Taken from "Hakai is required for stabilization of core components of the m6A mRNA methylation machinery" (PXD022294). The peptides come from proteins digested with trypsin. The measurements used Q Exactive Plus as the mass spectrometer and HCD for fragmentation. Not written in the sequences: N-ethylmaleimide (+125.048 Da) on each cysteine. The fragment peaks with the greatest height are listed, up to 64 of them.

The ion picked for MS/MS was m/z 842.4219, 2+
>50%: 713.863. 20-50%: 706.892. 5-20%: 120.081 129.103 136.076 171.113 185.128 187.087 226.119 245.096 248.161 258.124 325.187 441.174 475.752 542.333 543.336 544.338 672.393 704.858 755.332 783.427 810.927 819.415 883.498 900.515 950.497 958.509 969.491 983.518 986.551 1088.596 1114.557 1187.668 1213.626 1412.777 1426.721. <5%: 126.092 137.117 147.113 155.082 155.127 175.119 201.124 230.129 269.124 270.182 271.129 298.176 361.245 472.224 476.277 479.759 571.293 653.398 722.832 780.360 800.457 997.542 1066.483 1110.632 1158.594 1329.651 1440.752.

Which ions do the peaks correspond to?
147.113 [y1 +K], 248.161 [y2 +T], 361.245 [y3 +I], 672.393 [y6 +PVD], 800.457 [y7 +Q], 986.551 [y9 +SV], 1158.594 [y11 +GD], 1426.721 [y14 +PGN], 713.863 [y14++], 258.124 [b2 +AW], 129.103 [y1-H2O], 783.427 [y7-NH3], 571.293 [y11-NH3++], 704.858 [y14-H2O++], 230.129 [a2], 269.124 [int PGN], 325.187 [int VQP], 441.174 [int PGNGD]

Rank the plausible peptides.
AWPGNGDSVQPVDITK
Estimated confidence: 0.99
Runners-up: n/a

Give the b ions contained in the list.
b2.

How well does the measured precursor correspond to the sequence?
From the calculated m/z, 842.4205, an error of +1.7 ppm follows.